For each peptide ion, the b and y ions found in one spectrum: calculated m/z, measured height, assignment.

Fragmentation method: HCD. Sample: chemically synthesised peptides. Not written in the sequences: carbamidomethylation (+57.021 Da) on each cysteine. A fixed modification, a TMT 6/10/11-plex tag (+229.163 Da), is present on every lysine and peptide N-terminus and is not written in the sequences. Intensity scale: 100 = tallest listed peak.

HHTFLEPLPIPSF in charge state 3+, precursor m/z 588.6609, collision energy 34
166.086	8	y1
253.118	20	y2
303.172	6	b3++
350.171	83	y3
367.229	5	b1
376.706	15	b4++
433.248	21	b5++
497.769	100	b6++
504.288	7	b2
546.295	82	b7++
560.308	2	y5
602.837	57	b8++
605.336	7	b3
651.364	17	b9++
707.906	4	b10++
752.404	9	b4
865.488	10	b5
994.531	30	b6
1204.668	12	b8

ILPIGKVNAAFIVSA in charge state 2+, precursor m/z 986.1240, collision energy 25
343.254	28	b1
456.338	62	b2
590.415	4	b7++
647.437	6	b8++
666.475	9	b4
682.955	17	b9++
723.497	2	b5
758.458	2	y13++
815.000	4	y14++
848.550	4	b12++
898.084	2	b13++
941.600	100	b14++
1179.823	4	b7
1305.773	6	y11
1364.903	2	b9
1515.910	21	y13

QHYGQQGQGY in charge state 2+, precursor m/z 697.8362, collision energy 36
182.081	15	y1
239.103	8	y2
358.229	42	b1
367.161	2	y3
422.219	40	b5++
486.248	25	b6++
495.288	100	b2
514.759	37	b7++
578.788	9	b8++
607.299	6	b9++
658.351	45	b3
715.372	42	b4
843.431	50	b5
971.490	14	b6
1028.511	14	b7
1037.443	1	y9
1156.570	2	b8

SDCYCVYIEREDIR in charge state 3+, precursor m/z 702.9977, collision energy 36
175.119	21	y1
288.203	100	y2
317.202	3	b1
344.690	3	y5++
403.230	1	y3
432.229	10	b2
532.273	1	y4
592.260	10	b3
688.374	1	y5
755.323	9	b4
758.367	1	y11++
788.360	3	b10++
838.382	4	y12++
852.882	3	b11++
895.895	1	y13++
910.395	75	b12++
915.354	10	b5
966.937	2	b13++
1014.422	8	b6
1093.564	1	y8
1177.486	5	b7
1290.570	2	b8
1419.612	1	b9

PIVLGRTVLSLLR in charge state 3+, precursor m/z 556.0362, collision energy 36
175.119	100	y1
288.203	7	y2
401.287	7	y3
433.295	40	b6++
440.307	19	b2
483.819	6	b7++
488.319	24	y4
507.825	6	y9++
533.353	9	b8++
539.375	47	b3
564.367	8	y10++
589.895	11	b9++
601.403	31	y5
613.901	10	y11++
633.411	46	b10++
652.460	16	b4
670.443	9	y12++
689.953	75	b11++
700.472	16	y6
746.495	70	b12++
801.519	40	y7

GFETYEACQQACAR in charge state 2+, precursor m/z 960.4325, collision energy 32
175.119	85	y1
246.156	21	y2
287.192	84	b1
406.187	22	y3
434.260	50	b2
477.224	28	y4
563.303	100	b3
605.282	20	y5
664.350	73	b4
733.341	17	y6
827.414	53	b5
893.372	21	y7
956.456	90	b6
964.409	61	y8

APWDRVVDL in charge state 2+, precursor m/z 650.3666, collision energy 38
132.102	3	y1
247.129	10	y2
301.207	65	b1
346.197	2	y3
398.260	2	b2
428.237	29	b5++
477.772	9	b6++
500.267	4	y8++
527.306	16	b7++
584.339	19	b3
584.819	100	b8++
601.367	33	y5
699.366	28	b4
716.394	6	y6
902.473	4	y7
999.526	42	y8

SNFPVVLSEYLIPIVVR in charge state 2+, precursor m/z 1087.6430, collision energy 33
175.119	29	y1
274.187	5	y2
317.202	26	b1
373.256	6	y3
431.245	72	b2
486.340	2	y4
578.314	100	b3
583.393	56	y5
675.366	10	b4
696.477	11	y6
774.435	43	b5
809.561	8	y7
872.524	2	y15++
873.503	44	b6
972.624	24	y8
986.587	25	b7
1073.619	7	b8
1101.667	10	y9
1188.699	35	y10
1202.662	16	b9
1301.783	38	y11
1365.725	12	b10
1400.851	23	y12
1478.809	16	b11
1499.920	9	y13
1591.893	15	b12
1596.972	79	y14
1744.041	10	y15
1858.084	6	y16